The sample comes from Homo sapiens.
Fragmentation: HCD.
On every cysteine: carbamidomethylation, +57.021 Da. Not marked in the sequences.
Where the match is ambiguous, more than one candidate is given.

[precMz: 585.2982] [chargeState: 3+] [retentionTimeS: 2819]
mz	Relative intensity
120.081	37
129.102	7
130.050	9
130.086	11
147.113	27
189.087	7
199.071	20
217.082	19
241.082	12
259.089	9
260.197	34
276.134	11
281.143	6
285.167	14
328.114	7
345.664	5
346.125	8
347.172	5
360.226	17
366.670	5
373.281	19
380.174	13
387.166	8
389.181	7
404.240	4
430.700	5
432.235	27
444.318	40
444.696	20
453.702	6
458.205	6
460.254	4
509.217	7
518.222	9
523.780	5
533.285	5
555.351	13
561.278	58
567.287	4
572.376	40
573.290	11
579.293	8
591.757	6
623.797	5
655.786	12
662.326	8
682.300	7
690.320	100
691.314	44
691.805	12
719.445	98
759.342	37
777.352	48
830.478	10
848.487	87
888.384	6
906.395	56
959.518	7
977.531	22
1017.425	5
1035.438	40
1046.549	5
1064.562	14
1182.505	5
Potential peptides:
1. RQFEESEEFQALLK (99%)
Chemical formula: C78H120N20O26 | Calculated mass: 1752.8683 Da | Order taken from the database: R1-Q2
Assignments:
ion	m/z
immonium F	120.081
y1-H2O	129.102
y1-NH3	130.086
y1	147.113
ES-CO internal	189.087
ES-H2O internal	199.071
ES internal	217.082
y2	260.197
QF internal	276.134
b4^2	281.143
b2	285.167
EES-H2O internal	328.114
b5^2	345.664
EES internal	346.125
FQA internal	347.172
y6^2	360.226
y3	373.281
b6-H2O^2	380.174
b6^2	389.181
a3	404.240
b3	432.235
y4	444.318
b7-H2O^2	444.696
b7^2	453.702
FQAL internal	460.254
b8-H2O^2	509.217
b8^2	518.222
y9-H2O^2	523.780
a4	533.285
y5-NH3	555.351
b4	561.278
y5	572.376
precursor-H2O^3	579.293
b9^2	591.757
b10^2	655.786
a5	662.326
b11-H2O^2	682.300
b5	690.320
y6	719.445
b6-H2O	759.342
b6	777.352
y7-H2O	830.478
y7	848.487
b7-H2O	888.384
b7	906.395
y8-H2O	959.518
y8	977.531
b8-H2O	1017.425
b8	1035.438
y9-H2O	1046.549
y9	1064.562
b9	1182.505